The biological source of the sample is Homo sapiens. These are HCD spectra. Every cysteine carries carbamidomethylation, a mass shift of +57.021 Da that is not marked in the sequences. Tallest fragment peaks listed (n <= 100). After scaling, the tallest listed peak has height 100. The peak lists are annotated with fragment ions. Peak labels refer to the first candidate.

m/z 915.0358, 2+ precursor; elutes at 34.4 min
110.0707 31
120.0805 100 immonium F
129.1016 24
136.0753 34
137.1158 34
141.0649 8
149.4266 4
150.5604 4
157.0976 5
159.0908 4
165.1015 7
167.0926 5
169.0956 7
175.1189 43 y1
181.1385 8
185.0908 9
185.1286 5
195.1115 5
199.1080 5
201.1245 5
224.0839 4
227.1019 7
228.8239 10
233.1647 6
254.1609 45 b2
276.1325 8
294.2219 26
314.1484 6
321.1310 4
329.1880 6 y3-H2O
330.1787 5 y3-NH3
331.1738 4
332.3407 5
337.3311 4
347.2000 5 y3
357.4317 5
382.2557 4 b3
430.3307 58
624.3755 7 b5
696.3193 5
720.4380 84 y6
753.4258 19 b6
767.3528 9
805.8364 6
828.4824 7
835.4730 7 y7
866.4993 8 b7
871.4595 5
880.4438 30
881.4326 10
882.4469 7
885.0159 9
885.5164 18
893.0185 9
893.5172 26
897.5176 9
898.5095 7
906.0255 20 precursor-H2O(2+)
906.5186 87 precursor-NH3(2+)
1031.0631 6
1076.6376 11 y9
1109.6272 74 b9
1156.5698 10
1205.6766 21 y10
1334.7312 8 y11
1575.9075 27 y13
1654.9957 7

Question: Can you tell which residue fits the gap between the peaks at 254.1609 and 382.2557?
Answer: The gap is 128.0948, which matches lysine (K), residue mass 128.0950.

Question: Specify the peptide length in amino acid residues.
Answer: The peptide has 15 residues.

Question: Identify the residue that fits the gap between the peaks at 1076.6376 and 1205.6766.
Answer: Delta = 129.0390; match: glutamate (E) (residue mass 129.0426).

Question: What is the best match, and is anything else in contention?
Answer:
  PRKIEEIKDFLLTAR (0.99)